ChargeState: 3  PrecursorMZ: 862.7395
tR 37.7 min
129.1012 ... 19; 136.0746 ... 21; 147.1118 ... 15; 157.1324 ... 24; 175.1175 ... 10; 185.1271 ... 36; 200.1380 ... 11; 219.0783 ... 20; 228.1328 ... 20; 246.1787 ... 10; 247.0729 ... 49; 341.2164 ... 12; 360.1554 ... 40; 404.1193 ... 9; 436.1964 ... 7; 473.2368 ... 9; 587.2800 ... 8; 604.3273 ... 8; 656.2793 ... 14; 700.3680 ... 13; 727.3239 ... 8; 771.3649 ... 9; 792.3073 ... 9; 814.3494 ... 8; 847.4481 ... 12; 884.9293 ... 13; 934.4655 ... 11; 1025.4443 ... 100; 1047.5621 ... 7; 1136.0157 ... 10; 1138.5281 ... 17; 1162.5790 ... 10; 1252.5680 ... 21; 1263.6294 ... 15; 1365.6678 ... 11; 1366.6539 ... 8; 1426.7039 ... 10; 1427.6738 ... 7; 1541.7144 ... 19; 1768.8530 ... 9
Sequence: IAMGDC(+57.02)AVNIDYTDTVDKATGEVK (confidence 99%)
Modified residues: carbamidomethylation on C6 | Theoretical neutral mass: 2585.1989 Da | Cleavages seen: 13 of 23 | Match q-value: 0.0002 | Order taken from the database: I1-A2, G4-A7, N9-I10, T15-V16, D17-K18, A19-E22
Marked peaks: 129.1012 y1-H2O, 136.0746 Y immonium, 147.1118 y1, 157.1324 a2, 185.1271 b2, 246.1787 y2, 404.1193 int. GDC(+57.02)A, 604.3273 y6, 771.3649 y14²⁺, 847.4481 y8, 884.9293 y16²⁺, 934.4655 y17²⁺, 1047.5621 y10, 1136.0157 y21²⁺, 1162.5790 y11, 1263.6294 y12, 1426.7039 y13, 1541.7144 y14, 1768.8530 y16
Likely also present: DMILNLPNSAGYSDSK, charge 2, m/z 862.91; its peaks: 247.0729 b2, 360.1554 b3, 473.2368 b4, 587.2800 b5, 700.3680 b6, 727.3239 y7, 814.3494 y8, 1025.4443 y10, 1138.5281 y11, 1252.5680 y12

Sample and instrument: Experimental condition: organism: human gut metagenome; material: feces (ex vivo cultured gut microbiota). Protease used: trypsin. For these measurements the instrument was Orbitrap Exploris 480 and fragmentation was done by HCD.